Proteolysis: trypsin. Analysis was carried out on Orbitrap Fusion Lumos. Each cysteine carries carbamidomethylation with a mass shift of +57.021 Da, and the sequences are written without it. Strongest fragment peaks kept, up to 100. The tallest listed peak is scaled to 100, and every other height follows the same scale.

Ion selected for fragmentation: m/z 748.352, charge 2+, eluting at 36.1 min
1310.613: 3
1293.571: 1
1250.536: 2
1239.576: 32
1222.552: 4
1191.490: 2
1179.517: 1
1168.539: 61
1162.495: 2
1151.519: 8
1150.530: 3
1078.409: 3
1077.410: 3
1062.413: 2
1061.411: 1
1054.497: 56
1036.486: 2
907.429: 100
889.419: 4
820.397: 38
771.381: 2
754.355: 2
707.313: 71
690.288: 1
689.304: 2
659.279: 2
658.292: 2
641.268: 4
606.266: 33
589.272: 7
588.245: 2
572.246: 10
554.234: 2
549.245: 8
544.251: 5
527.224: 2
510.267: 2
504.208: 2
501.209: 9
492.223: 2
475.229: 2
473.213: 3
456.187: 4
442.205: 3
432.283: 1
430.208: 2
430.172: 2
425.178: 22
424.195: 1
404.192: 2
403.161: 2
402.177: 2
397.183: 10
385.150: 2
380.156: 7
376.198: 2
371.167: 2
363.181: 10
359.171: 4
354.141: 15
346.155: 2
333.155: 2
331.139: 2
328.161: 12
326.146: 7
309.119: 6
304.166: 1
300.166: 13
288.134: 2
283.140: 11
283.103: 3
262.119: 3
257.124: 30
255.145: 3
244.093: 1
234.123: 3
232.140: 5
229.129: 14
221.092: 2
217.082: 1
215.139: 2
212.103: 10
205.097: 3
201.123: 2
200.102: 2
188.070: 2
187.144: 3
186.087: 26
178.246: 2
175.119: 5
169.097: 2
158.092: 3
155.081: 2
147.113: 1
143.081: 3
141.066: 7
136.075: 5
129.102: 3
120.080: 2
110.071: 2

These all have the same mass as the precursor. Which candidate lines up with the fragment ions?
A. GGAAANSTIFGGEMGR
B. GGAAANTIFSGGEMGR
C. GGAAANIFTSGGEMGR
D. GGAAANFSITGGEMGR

Pick D, GGAAANFSITGGEMGR.

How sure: 99%
Marked peaks:
- imm. F, 120.08
- int AA, 143.08
- a3, 158.09
- y1, 175.12
- b3, 186.09
- int IT-28, 187.14
- int GAA, 200.10
- int SI, 201.12
- int IT, 215.14
- a4, 229.13
- y2, 232.14
- int NF-28, 234.12
- int GGE, 244.09
- b4, 257.12
- int NF, 262.12
- a5, 300.17
- b5, 328.16
- int ANF, 333.16
- y3-17, 346.16
- y3, 363.18
- int AANF, 404.19
- b6-18, 424.20
- b6-17, 425.18
- b6, 442.21
- y4, 492.22
- y5, 549.25
- b7-17, 572.25
- b7, 589.27
- y6, 606.27
- b8-18, 658.29
- b8-17, 659.28
- y7-18, 689.30
- y7-17, 690.29
- y7, 707.31
- b9-18, 771.38
- y8, 820.40
- y9-18, 889.42
- y9, 907.43
- y10-18, 1036.49
- y10, 1054.50
- y11-18, 1150.53
- y11-17, 1151.52
- y11, 1168.54
- y12-17, 1222.55
- y12, 1239.58
- y13, 1310.61